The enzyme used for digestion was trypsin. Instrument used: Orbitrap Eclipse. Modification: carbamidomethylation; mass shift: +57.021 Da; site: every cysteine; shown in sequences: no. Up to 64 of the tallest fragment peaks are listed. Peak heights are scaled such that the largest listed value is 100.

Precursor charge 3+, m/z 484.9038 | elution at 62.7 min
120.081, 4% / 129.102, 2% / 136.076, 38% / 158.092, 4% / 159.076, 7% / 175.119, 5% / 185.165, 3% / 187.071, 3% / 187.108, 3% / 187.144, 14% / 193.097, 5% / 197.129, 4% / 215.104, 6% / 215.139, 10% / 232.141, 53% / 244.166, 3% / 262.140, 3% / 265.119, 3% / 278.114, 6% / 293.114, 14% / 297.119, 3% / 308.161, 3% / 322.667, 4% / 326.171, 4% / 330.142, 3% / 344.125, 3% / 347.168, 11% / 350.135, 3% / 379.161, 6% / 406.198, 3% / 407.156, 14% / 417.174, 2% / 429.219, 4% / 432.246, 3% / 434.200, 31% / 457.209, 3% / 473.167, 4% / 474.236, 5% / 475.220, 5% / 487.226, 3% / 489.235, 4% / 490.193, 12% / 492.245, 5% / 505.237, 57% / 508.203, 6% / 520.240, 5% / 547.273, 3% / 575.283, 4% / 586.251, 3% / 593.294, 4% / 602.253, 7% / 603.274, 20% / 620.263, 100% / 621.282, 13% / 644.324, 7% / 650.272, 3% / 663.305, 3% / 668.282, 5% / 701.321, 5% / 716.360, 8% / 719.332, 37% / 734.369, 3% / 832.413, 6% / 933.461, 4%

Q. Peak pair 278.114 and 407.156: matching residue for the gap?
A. The interval measures 129.042 and matches glutamate (E), residue mass 129.043.

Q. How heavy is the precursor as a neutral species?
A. 1451.690 Da, the result of (m/z minus 1.00728) times 3.

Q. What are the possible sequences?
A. GGYEITIVDASDGR 99%

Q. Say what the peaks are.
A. y1 175.119, y2 232.141, y3 347.168, y4 434.200, y5 505.237, y6 620.263, y7 719.332, y8 832.413, y9 933.461, b3 278.114, b4 407.156, b5 520.240, b7 734.369, y1-NH3 158.092, y3-NH3 330.142, y4-NH3 417.174, y5-H2O 487.226, y6-H2O 602.253, y7-H2O 701.321, b6-H2O 603.274, b7-H2O 716.360, a4 379.161, a5 492.245, int. AS 159.076, int. DA 187.071, int. VD-CO 187.108, int. IT-CO 187.144, int. IT-H2O 197.129, int. VD 215.104, int. IT 215.139, int. YE-CO 265.119, int. YE 293.114, int. GYE 350.135, int. YEI 406.198, immonium Y 136.076

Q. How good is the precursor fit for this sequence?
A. Calculated m/z 484.9037 implies an error of +0.2 ppm.

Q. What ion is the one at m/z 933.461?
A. m/z 933.461 is y9: the last 9 residues (TIVDASDGR), charge 1+.

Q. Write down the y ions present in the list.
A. y1, y2, y3, y4, y5, y6, y7, y8 and y9.

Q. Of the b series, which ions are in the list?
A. b3, b4, b5 and b7.